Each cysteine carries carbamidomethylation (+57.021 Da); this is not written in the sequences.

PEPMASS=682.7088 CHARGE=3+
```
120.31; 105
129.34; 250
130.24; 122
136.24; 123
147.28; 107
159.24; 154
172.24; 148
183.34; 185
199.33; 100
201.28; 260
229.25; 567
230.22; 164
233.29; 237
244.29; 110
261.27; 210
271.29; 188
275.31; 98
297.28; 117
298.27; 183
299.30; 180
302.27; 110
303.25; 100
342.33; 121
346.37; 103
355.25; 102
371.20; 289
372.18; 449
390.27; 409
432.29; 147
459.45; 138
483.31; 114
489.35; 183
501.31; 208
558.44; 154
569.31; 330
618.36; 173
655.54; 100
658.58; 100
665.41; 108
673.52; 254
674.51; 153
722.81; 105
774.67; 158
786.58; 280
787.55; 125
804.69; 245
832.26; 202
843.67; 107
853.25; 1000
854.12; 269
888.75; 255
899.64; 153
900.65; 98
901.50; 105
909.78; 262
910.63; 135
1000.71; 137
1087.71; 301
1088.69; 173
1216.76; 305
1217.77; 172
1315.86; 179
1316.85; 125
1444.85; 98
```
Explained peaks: [(147.28, "y1+"), (774.67, "y14++"), (832.26, "y15++"), (888.75, "y16++"), (172.24, "b2+"), (271.29, "b3+"), (355.25, "y3-H2O+"), (120.31, "imm F")]
Best hit: NGVLDGSELDGFLKDLILK 90%
Modified residues: none; Share of listed intensity explained: 10%; Species: Exaiptasia diaphana; Precursor neutral mass: 2045.105 Da; Order not shown by the fragments: N1-G2, G6-L18

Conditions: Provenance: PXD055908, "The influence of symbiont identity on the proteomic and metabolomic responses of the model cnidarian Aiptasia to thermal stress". Sample species: Exaiptasia diaphana. Experimental condition: material: host tissue fraction (symbionts removed). The proteins had been digested by trypsin. Mass spectrometer Orbitrap Fusion Lumos, fragmentation HCD. The fragment scans are low resolution (about ±0.5 m/z).